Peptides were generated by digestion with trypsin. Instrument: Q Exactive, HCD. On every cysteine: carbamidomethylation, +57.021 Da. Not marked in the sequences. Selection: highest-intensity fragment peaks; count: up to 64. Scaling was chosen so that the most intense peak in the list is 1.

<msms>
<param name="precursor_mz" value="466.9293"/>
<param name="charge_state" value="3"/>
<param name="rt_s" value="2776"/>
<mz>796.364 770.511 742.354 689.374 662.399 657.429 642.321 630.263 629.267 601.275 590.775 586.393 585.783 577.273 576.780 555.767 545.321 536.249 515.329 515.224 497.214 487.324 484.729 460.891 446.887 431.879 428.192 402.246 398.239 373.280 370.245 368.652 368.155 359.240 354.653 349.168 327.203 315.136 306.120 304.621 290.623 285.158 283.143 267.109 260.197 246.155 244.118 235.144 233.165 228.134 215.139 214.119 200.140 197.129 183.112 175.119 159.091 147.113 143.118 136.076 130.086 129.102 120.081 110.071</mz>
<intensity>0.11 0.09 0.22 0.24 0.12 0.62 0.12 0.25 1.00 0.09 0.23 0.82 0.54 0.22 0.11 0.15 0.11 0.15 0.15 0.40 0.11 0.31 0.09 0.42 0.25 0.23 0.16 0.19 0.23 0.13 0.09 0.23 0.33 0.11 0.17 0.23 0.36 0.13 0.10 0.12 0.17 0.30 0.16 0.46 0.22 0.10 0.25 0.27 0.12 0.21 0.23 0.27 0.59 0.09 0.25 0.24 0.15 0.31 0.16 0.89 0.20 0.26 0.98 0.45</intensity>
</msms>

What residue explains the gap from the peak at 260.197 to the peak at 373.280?
That is a gap of 113.083, so it matches leucine or isoleucine (L/I) (residue mass 113.084).

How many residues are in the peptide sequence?
It contains 12 residues.

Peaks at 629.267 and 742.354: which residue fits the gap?
A residue mass of 113.084, that of leucine or isoleucine (L/I), matches the observed gap of 113.087.

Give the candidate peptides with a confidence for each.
{"HETFNLAVNLIK": "99%"}

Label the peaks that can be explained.
147.113 [y1], 260.197 [y2], 373.280 [y3], 487.324 [y4], 586.393 [y5], 657.429 [y6], 770.511 [y7], 267.109 [b2], 368.155 [b3], 515.224 [b4], 629.267 [b5], 315.136 [b5²⁺], 742.354 [b6], 129.102 [y1-H2O], 130.086 [y1-NH3], 497.214 [b4-H2O], 796.364 [b7-NH3], 601.275 [a5], 200.140 [int. NL-CO], 214.119 [int. VN], 228.134 [int. NL], 285.158 [int. AVN], 327.203 [int. VNL], 398.239 [int. NLAV], 110.071 [imm. H], 120.081 [imm. F]

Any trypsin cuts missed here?
There are none.

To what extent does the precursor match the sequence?
The deviation from the calculated m/z of 466.9295 is -0.4 ppm.